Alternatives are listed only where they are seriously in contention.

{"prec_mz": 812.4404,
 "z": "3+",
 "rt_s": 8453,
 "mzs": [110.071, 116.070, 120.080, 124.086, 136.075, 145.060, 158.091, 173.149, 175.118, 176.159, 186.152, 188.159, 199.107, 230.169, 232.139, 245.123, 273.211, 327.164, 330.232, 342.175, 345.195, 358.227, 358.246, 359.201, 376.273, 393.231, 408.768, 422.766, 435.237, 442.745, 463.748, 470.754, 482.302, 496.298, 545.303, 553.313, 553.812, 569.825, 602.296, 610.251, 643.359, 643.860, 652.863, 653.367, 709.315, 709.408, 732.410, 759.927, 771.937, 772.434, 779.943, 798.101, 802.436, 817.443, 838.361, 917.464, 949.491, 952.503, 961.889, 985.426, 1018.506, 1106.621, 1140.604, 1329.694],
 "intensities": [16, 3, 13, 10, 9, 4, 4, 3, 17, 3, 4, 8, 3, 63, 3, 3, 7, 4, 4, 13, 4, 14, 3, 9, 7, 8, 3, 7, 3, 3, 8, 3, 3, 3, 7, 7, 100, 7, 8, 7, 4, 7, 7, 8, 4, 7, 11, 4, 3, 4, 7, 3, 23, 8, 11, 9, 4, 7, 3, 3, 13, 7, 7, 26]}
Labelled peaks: 175.118: y1 +R | 359.201: y3 +PS | 545.303: y5 +SV | 802.436: y8 +GSL | 917.464: y9 +D | 1018.506: y10 +T | 1329.694: y13 +PTI | 358.227: b1 +[TMT6plex]-Q | 358.246: b2^2 +K[TMT6plex] | 422.766: b3^2 +E | 496.298: b4^2 +F | 1106.621: b5 +D | 553.812: b5^2 | 652.863: b7^2 +PT | 709.408: b8^2 +I | 759.927: b9^2 +T | 817.443: b10^2 +D | 158.091: y1-NH3 | 245.123: y2-NH3 | 342.175: y3-NH3 | 643.860: b7-H2O^2 | 330.232: a1 | 145.060: int GS | 199.107: int PT | 120.080: imm. F | 230.169: cleaved tag | 653.367: b7^2+i
Candidate: [TMT6plex]-QK[TMT6plex]EFDPTITDGSLSVPSR
Certainty: very high, 99%
Formula: C101[13C]8H177N25[15N]2O35; Theoretical neutral mass: 2434.3109 Da; Precursor mass error: -4.8 ppm; Share of listed intensity explained: 65%; Cleavages seen: 12 of 17; Protein match: Non-muscle caldesmon (Cald1, Q62736); Location: 112-129; Protein's organism: Rattus norvegicus; Observed mass: 2434.299 Da

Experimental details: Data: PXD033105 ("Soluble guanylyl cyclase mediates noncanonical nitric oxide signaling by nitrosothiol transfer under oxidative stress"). Species in the dataset: Mus musculus and Rattus norvegicus. The proteins underwent trypsin digestion. Instrument used: Q Exactive HF.